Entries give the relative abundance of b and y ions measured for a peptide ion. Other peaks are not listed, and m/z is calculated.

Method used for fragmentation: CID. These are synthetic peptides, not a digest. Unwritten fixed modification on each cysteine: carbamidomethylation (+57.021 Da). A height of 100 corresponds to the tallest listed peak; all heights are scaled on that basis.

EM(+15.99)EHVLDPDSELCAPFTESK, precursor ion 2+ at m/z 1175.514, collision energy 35
406.128, 1% [b3+];
464.235, 3% [y4+];
543.187, 2% [b4+];
585.243, 1% [b10++];
591.279, 1% [y10++];
611.304, 2% [y5+];
642.255, 13% [b5+];
649.764, 1% [b11++];
692.308, 17% [y12++];
706.306, 1% [b12++];
708.356, 28% [y6+];
740.835, 1% [y13++];
755.339, 13% [b6+];
779.393, 11% [y7+];
870.366, 49% [b7+];
939.424, 9% [y8+];
943.900, 1% [b16++];
967.419, 1% [b8+];
972.954, 7% [y17++];
994.424, 1% [b17++];
1052.508, 5% [y9+];
1058.946, 1% [b18++];
1082.446, 9% [b9+];
1102.462, 2% [b19++];
1110.993, 2% [y19++];
1181.551, 1% [y10+];
1268.583, 18% [y11+];
1298.521, 3% [b11+];
1411.605, 3% [b12+];
1480.662, 100% [y13+];
1571.635, 3% [b13+];
1595.689, 19% [y14+];
1642.672, 13% [b14+];
1708.773, 15% [y15+];
1739.725, 1% [b15+];
1807.842, 4% [y16+];
1886.794, 1% [b16+];
1944.901, 1% [y17+]

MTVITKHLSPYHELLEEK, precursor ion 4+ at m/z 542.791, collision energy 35
203.103, 1% [y3++];
233.095, 23% [b2+];
271.155, 1% [b7+++];
276.155, 42% [y2+];
316.187, 3% [y5++];
332.164, 5% [b3+];
337.699, 1% [b6++];
337.860, 3% [b9+++];
354.182, 1% [y8+++];
370.211, 3% [b10+++];
380.708, 1% [y6++];
386.533, 3% [y9+++];
405.198, 4% [y3+];
406.228, 6% [b7++];
415.543, 5% [y10+++];
445.248, 7% [b4+];
449.237, 13% [y7++];
462.770, 13% [b8++];
470.252, 24% [b12+++];
518.282, 14% [y4+];
546.296, 1% [b5+];
550.961, 14% [b14+++];
579.295, 45% [y9++];
613.000, 49% [y15+++];
622.812, 29% [y10++];
631.669, 100% [b16+++];
636.344, 10% [b11++];
679.354, 8% [y11++];
704.874, 14% [b12++];
747.883, 45% [y12++];
760.409, 25% [y6+];
769.395, 6% [b13++];
811.930, 6% [y13++];
825.937, 3% [b14++];
862.454, 20% [y14++];
882.479, 14% [b15++];
897.468, 5% [y7+];
918.996, 24% [y15++];
924.534, 1% [b8+];
947.001, 4% [b16++];
968.531, 1% [y16++];
1011.522, 2% [b17++];
1011.566, 2% [b9+];
1060.531, 2% [y8+];
1157.584, 3% [y9+];
1244.616, 1% [y10+];
1271.682, 1% [b11+];
1357.700, 1% [y11+]

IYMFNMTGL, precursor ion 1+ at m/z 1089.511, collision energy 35
408.195, 7% [b3+];
421.212, 1% [y4+];
535.254, 13% [y5+];
555.264, 6% [b4+];
669.307, 39% [b5+];
682.323, 33% [y6+];
800.347, 73% [b6+];
813.363, 38% [y7+];
901.395, 61% [b7+];
958.416, 100% [b8+];
976.427, 62% [y8+]

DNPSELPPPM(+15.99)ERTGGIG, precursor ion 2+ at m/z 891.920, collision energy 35
303.166, 1% [y4+];
327.130, 1% [b3+];
404.214, 1% [y5+];
414.162, 1% [b4+];
467.227, 1% [y9++];
515.753, 1% [y10++];
543.205, 4% [b5+];
560.315, 1% [y6+];
564.279, 4% [y11++];
656.289, 28% [b6+];
685.343, 1% [y13++];
689.358, 1% [y7+];
690.317, 1% [b12++];
740.840, 2% [b13++];
753.341, 4% [b7+];
769.351, 1% [b14++];
777.385, 13% [y15++];
797.862, 3% [b15++];
834.406, 5% [y16++];
836.393, 1% [y8+];
850.394, 1% [b8+];
854.404, 21% [b16++];
933.446, 1% [y9+];
947.447, 1% [b9+];
1030.499, 8% [y10+];
1094.482, 1% [b10+];
1127.551, 100% [y11+];
1223.525, 1% [b11+];
1240.635, 8% [y12+];
1369.678, 1% [y13+];
1379.626, 1% [b12+];
1456.710, 1% [y14+];
1480.674, 1% [b13+];
1537.695, 1% [b14+];
1553.763, 1% [y15+];
1594.717, 1% [b15+];
1707.801, 1% [b16+]

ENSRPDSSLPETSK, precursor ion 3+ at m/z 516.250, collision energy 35
147.113, 1% [y1+];
234.145, 1% [y2+];
244.093, 1% [b2+];
244.117, 1% [b4++];
281.148, 25% [y5++];
331.125, 1% [b3+];
335.193, 1% [y3+];
337.690, 2% [y6++];
350.156, 1% [b6++];
381.206, 1% [y7++];
393.672, 1% [b7++];
424.722, 1% [y8++];
437.188, 1% [b8++];
464.235, 2% [y4+];
482.235, 1% [y9++];
487.226, 1% [b4+];
493.731, 7% [b9++];
530.761, 6% [y10++];
542.257, 1% [b10++];
561.288, 100% [y5+];
584.279, 1% [b5+];
606.778, 1% [b11++];
608.812, 2% [y11++];
652.328, 3% [y12++];
657.302, 1% [b12++];
674.372, 5% [y6+];
699.306, 1% [b6+];
700.818, 1% [b13++];
709.350, 1% [y13++];
761.404, 3% [y7+];
786.338, 1% [b7+];
848.436, 1% [y8+];
873.370, 1% [b8+];
963.463, 1% [y9+];
986.454, 1% [b9+];
1060.516, 1% [y10+]

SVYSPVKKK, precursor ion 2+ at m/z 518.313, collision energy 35
147.113, 4% [y1+];
187.108, 16% [b2+];
275.208, 13% [y2+];
300.216, 9% [y5++];
350.171, 13% [b3+];
381.213, 4% [b7++];
403.303, 13% [y3+];
425.263, 100% [y7++];
437.203, 11% [b4+];
445.261, 13% [b8++];
474.797, 18% [y8++];
502.371, 29% [y4+];
534.256, 3% [b5+];
599.424, 50% [y5+];
633.324, 15% [b6+];
686.456, 45% [y6+];
761.419, 17% [b7+];
849.519, 68% [y7+];
889.514, 60% [b8+];
948.588, 1% [y8+]

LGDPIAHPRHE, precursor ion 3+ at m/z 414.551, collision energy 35
143.063, 2% [y2++];
148.060, 1% [y1+];
171.113, 8% [b2+];
269.640, 1% [y4++];
285.119, 1% [y2+];
286.140, 15% [b3+];
338.170, 1% [y5++];
352.690, 4% [b7++];
373.688, 1% [y6++];
383.193, 1% [b4+];
401.216, 1% [b8++];
430.230, 2% [y7++];
441.220, 1% [y3+];
478.757, 48% [y8++];
479.267, 36% [b9++];
496.277, 1% [b5+];
536.270, 60% [y9++];
538.273, 6% [y4+];
547.796, 3% [b10++];
564.781, 100% [y10++];
567.314, 1% [b6+];
675.332, 1% [y5+];
704.373, 1% [b7+];
746.369, 1% [y6+];
859.453, 1% [y7+];
956.506, 1% [y8+]

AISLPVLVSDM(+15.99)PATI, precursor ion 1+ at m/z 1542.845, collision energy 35
482.297, 1% [b5+];
548.275, 6% [y5+];
581.366, 3% [b6+];
663.302, 4% [y6+];
694.450, 7% [b7+];
750.334, 16% [y7+];
793.518, 21% [b8+];
849.402, 19% [y8+];
880.550, 6% [b9+];
962.486, 31% [y9+];
995.577, 20% [b10+];
1061.555, 2% [y10+];
1142.613, 70% [b11+];
1158.608, 100% [y11+];
1239.665, 3% [b12+];
1271.692, 21% [y12+];
1310.702, 22% [b13+];
1358.724, 26% [y13+];
1411.750, 58% [b14+]

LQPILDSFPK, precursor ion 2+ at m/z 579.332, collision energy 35
242.150, 28% [b2+];
244.166, 1% [y2+];
339.203, 1% [b3+];
391.234, 1% [y3+];
452.287, 1% [b4+];
458.761, 20% [y8++];
478.266, 1% [y4+];
522.790, 1% [y9++];
565.371, 1% [b5+];
593.293, 1% [y5+];
680.398, 1% [b6+];
706.377, 2% [y6+];
767.430, 1% [b7+];
819.461, 1% [y7+];
914.498, 1% [b8+];
916.514, 100% [y8+];
1011.551, 1% [b9+]

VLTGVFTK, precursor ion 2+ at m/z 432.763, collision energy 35
147.113, 1% [y1+];
213.160, 30% [b2+];
248.160, 1% [y2+];
314.207, 5% [b3+];
326.687, 1% [y6++];
371.229, 1% [b4+];
383.229, 1% [y7++];
395.229, 2% [y3+];
470.297, 1% [b5+];
494.297, 1% [y4+];
551.319, 7% [y5+];
617.366, 1% [b6+];
652.366, 100% [y6+];
718.413, 1% [b7+];
765.451, 3% [y7+]

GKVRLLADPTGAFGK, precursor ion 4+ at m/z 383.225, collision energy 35
143.100, 1% [b3++];
147.113, 2% [y1+];
176.105, 2% [y3++];
185.464, 1% [b5+++];
186.124, 5% [b2+];
204.134, 3% [y2+];
211.624, 2% [y4++];
221.150, 2% [b4++];
223.159, 1% [b6+++];
240.134, 6% [y5++];
277.692, 2% [b5++];
285.180, 1% [b8+++];
285.192, 1% [b3+];
290.658, 1% [y6++];
317.531, 1% [b9+++];
334.234, 4% [b6++];
339.184, 1% [y7++];
351.203, 43% [y3+];
351.213, 43% [b10+++];
370.221, 9% [b11+++];
393.900, 2% [b12+++];
415.903, 1% [y12+++];
422.240, 6% [y4+];
427.266, 29% [b8++];
432.217, 1% [y9++];
441.293, 1% [b4+];
442.922, 100% [b13+++];
448.926, 1% [y13+++];
461.930, 1% [b14+++];
475.793, 6% [b9++];
479.261, 28% [y5+];
491.624, 1% [y14+++];
526.317, 10% [b10++];
545.301, 1% [y11++];
554.377, 5% [b5+];
554.827, 5% [b11++];
580.309, 1% [y6+];
590.346, 9% [b12++];
623.351, 1% [y12++];
667.461, 1% [b6+];
738.498, 1% [b7+];
853.525, 1% [b8+];
976.510, 1% [y10+]